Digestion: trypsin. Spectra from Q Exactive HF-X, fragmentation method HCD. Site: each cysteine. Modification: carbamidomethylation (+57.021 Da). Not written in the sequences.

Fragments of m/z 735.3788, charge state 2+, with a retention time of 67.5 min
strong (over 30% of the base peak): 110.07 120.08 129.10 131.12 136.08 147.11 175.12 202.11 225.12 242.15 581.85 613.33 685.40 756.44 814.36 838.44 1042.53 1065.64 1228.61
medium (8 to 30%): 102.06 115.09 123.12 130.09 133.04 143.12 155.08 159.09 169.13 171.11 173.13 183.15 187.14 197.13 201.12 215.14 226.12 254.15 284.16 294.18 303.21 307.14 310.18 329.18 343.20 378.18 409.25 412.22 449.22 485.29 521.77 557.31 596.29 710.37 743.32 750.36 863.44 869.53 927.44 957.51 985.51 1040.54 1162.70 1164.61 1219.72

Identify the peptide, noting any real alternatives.
LQSTLIAM(+15.99)FAACK (prob. 99%)

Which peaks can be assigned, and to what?
120.08 -> immonium F | 129.10 -> y1-H2O | 130.09 -> y1-NH3 | 133.04 -> immonium C(cam) | 147.11 -> y1 | 225.12 -> b2-NH3 | 242.15 -> b2 | 307.14 -> y2 | 329.18 -> b3 | 378.18 -> y3 | 412.22 -> b4-H2O | 449.22 -> y4 | 596.29 -> y5 | 743.32 -> y6 | 750.36 -> y7-CH4SO | 814.36 -> y7 | 927.44 -> y8 | 1040.54 -> y9 | 1164.61 -> y11-CH4SO | 1228.61 -> y11
Further peaks fit a co-eluting peptide: RLDLDPQFGPPVLAPAVDRK (3+, m/z 735.41): 303.21 -> y2 | 613.33 -> b5 | 685.40 -> y6 | 756.44 -> y7 | 838.44 -> b7 | 869.53 -> y8 | 985.51 -> b8 | 1042.53 -> b9 | 1065.64 -> y10 | 1162.70 -> y11 | 1219.72 -> y12